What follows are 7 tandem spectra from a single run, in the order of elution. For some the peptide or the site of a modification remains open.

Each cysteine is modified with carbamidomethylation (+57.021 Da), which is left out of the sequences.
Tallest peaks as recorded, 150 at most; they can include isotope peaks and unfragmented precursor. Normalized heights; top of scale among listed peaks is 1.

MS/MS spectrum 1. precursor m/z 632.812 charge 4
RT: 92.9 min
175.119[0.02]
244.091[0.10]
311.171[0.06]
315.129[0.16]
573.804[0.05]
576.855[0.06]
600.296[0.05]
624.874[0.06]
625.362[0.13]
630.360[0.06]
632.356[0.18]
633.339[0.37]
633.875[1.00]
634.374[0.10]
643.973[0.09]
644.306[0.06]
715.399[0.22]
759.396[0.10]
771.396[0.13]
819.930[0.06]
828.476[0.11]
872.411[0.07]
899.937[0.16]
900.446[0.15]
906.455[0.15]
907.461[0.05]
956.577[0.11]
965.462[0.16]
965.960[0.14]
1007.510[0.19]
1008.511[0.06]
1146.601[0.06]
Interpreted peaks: 175.119: y1 +R, 1146.601: y10, 573.804: y10++, 819.930: y14++, 899.937: y15++ +C, 600.296: y15+++, 965.462: y16++ +M, 643.973: y16+++, 315.129: int. ADQ, 644.306: y16+++ isotope, 900.446: y15++ isotope, 965.960: y16++ isotope
Best candidate: VADQALMCVQQHPVHSHLVSDR selected as M+1 - 60%

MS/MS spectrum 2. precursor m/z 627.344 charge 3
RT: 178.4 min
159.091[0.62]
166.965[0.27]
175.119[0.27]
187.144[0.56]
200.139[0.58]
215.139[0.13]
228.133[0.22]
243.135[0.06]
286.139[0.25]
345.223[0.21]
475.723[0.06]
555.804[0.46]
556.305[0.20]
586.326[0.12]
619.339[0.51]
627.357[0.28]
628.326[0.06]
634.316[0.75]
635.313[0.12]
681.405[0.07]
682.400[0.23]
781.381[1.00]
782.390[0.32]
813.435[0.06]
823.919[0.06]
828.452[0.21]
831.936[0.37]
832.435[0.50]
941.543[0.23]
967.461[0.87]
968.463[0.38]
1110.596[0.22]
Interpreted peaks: 175.119: y1 +R, 682.400: y6, 813.435: y7 +M, 1110.596: y10 +PSI, 555.804: y10++, 228.133: b2 +NL, 200.139: a2, 556.305: y10++ isotope
Best candidate: NLLEAIDPSIMPKPGQR selected as M+1 - 90%
Backbone bonds with an ion: 5 of 16
Protein: VWFA domain-containing protein (PP_2028, Q88LA7)
Taxon: Pseudomonas putida

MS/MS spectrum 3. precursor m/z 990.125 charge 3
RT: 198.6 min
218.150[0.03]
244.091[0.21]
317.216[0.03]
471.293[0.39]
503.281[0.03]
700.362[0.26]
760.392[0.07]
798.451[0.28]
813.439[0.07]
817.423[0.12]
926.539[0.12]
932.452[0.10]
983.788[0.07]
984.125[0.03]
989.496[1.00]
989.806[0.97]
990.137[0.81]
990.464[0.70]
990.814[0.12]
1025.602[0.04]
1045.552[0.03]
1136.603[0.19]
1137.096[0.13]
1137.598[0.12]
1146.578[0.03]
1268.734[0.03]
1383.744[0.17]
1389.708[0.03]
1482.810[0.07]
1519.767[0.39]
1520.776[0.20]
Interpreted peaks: 218.150: y2 +AK, 317.216: y3 +V, 503.281: y5 +GE, 760.392: y7 +WA, 817.423: y8 +G, 932.452: y9 +D, 1045.552: y10 +I, 1146.578: y11 +T, 1389.708: y13 +DK, 244.091: b2 +DQ, 983.788: parent-NH3+++, 984.125: parent-NH3+++ isotope
Best candidate: DQFADAMQRN(+0.98)GNDLDKTIDGWAGEVAK selected as M+2 - 70% or DQFADAMQRNGN(+0.98)DLDKTIDGWAGEVAK selected as M+2 - 15%

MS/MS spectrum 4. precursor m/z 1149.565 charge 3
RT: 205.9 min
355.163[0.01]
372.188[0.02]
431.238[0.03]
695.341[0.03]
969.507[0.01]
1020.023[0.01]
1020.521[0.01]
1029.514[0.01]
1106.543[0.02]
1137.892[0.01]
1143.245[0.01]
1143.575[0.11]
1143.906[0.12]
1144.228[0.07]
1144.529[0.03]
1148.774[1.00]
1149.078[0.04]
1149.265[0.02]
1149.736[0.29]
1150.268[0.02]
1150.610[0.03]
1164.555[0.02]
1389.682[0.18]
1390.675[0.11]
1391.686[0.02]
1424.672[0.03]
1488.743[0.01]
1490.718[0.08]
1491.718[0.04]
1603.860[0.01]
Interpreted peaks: 431.238: y3 +HFK, 1164.555: y10, 1389.682: y12 +PQ, 695.341: y12++, 1490.718: y13 +T, 1106.543: y29+++, 372.188: b4, 355.163: b4-NH3, 1029.514: b9-NH3, 1144.529: b10-NH3, 1143.245: parent-H2O+++, 1143.575: parent-NH3+++, 1143.906: parent-NH3+++ isotope, 1390.675: y12 isotope, 1391.686: y12 2nd isotope, 1491.718: y13 isotope
Best candidate: QSGVVKWFNDEKGYGFITPQSGDDLFVHFK selected as M+1 - 30% or QSGVVKWFN(+0.98)DEKGYGFITPQSGDDLFVHFK - 20%
A deamidated peptide is hard to tell from a heavier isotope of the unmodified one.

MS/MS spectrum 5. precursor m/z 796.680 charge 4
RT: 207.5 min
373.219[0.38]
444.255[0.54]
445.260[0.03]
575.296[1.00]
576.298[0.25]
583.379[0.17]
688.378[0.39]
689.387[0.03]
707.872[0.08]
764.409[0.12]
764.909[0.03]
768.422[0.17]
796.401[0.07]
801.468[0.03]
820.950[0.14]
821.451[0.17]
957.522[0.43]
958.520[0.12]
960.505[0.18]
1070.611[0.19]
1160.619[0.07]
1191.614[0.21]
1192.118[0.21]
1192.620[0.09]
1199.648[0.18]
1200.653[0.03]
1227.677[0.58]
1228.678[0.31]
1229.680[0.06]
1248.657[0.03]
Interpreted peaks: 373.219: y3 +PTR, 444.255: y4 +A, 575.296: y5 +M, 688.378: y6 +L, 801.468: y7 +L, 1227.677: y11, 764.409: y14++ +DGK, 820.950: y15++ +L, 583.379: b5, 957.522: b9, 1070.611: b10 +I, 1199.648: b11 +E, 707.872: b13++ +NT, 1191.614: b22++, 445.260: y4 isotope, 576.298: y5 isotope, 689.387: y6 isotope, 764.909: y14++ isotope, 821.451: y15++ isotope, 958.520: b9 isotope, 1192.118: b22++ isotope, 1192.620: b22++ 2nd isotope, 1200.653: b11 isotope, 1228.678: y11 isotope, 1229.680: y11 2nd isotope
Best candidate: KILEVSATDIENTQLDGKPLTDLLMAPTR selected as M+1 - 90%
Backbone bonds with an ion: 13 of 28
Protein: Phosphoribosylformylglycinamidine cyclo-ligase (purM, Q88MA9)
Taxon: Pseudomonas putida

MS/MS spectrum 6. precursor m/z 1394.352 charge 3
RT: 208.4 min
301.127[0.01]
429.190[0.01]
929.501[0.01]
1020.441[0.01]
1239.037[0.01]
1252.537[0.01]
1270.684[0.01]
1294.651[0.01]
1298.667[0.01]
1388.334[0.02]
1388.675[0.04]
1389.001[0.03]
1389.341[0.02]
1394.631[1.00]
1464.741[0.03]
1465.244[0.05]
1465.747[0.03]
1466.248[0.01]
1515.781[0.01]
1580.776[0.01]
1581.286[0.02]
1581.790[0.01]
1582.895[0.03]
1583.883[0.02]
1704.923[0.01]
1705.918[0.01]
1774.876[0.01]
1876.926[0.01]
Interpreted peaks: 929.501: y9, 1270.684: y12 +EIV, 1704.923: y16, 1464.741: y28++, 1580.776: y30++ +MT, 301.127: b2 +YH, 429.190: b3 +Q, 1020.441: b9, 1252.537: b11 +MT, 1388.334: parent-NH3+++, 1388.675: parent-NH3+++ isotope, 1389.001: parent-NH3+++ 2nd isotope, 1389.341: parent-NH3+++ 3rd isotope, 1465.244: y28++ isotope, 1465.747: y28++ 2nd isotope, 1466.248: y28++ 3rd isotope, 1581.286: y30++ isotope, 1581.790: y30++ 2nd isotope, 1705.918: y16 isotope
Best candidate: YHQGFSSNVMTPGGEVHLAMAFNPSHLEIVSPVVEGSVR selected as M+1 - 45% or YHQGFSSNVMTPGGEVHLAMAFN(+0.98)PSHLEIVSPVVEGSVR - 15%
A deamidated peptide is hard to tell from a heavier isotope of the unmodified one.

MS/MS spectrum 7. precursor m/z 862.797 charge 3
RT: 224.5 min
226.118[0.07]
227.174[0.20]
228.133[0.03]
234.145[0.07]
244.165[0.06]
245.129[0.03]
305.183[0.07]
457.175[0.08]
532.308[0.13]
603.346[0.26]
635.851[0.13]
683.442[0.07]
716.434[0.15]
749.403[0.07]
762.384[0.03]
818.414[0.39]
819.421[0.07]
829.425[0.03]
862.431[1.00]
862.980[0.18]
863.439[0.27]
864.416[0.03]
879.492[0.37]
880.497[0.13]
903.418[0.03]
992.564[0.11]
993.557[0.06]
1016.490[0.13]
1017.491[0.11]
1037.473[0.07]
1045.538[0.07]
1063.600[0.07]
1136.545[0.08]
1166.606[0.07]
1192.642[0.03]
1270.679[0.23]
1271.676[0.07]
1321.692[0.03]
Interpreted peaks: 234.145: y2 +SK, 305.183: y3 +A, 532.308: y5 +NI, 603.346: y6 +A, 716.434: y7 +L, 992.564: y9 +LY, 1063.600: y10 +A, 1192.642: y11 +E, 1321.692: y12 +E, 879.492: b10, 1166.606: b13 +N(+0.98)TA, 762.384: b16++ +VEE, 226.118: b2-NH3, 228.133: int. NI, 880.497: b10 isotope
Best candidate: NKPVAVVGGGN(+0.98)TAVEEALYLANIASK - 45% or N(+0.98)KPVAVVGGGNTAVEEALYLANIASK - 30%
Too few site-determining ions to place the modification firmly.

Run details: Origin (species): Pseudomonas putida KT2440. Sample conditions: strain: PaW85 (KT2440 isogenic); material: whole cells; genotype: wild type; medium: M9 glucose + casamino acids; time: mid-log phase. Proteins were digested with trypsin. For these measurements the instrument was LTQ Orbitrap XL.